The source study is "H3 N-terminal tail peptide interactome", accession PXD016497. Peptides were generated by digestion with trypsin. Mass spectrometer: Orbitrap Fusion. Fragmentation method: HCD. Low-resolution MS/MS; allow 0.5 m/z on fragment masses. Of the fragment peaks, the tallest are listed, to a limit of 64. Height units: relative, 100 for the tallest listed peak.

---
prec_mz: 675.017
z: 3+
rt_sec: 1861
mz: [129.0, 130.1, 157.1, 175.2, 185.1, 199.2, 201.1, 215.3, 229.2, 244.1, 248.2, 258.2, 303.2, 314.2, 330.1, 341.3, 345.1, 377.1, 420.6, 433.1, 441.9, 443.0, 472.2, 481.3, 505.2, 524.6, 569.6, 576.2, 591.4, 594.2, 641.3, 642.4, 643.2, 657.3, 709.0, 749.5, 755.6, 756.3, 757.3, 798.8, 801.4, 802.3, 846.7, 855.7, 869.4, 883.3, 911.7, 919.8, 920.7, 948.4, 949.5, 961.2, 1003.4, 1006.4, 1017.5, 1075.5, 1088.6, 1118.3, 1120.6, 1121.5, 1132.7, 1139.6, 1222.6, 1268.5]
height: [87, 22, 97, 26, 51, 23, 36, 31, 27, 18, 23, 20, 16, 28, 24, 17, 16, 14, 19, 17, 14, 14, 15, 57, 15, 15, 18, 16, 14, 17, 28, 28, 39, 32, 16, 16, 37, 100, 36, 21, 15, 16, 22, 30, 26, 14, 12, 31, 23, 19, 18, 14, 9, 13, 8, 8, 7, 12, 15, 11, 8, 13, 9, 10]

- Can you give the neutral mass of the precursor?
  Computed: 2022.029 Da. Method: (m/z − 1.00728) × 3.

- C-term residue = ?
  Lysine, written K.

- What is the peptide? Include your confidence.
  AIELSLQEQKQQSYETK [99%]

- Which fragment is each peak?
  y2 at 248.2, y3 at 377.1, y7 at 883.3, y9 at 1139.6, y14^2 at 855.7, y15^2 at 919.8, b2 at 185.1, y1-18 at 129.0, a2 at 157.1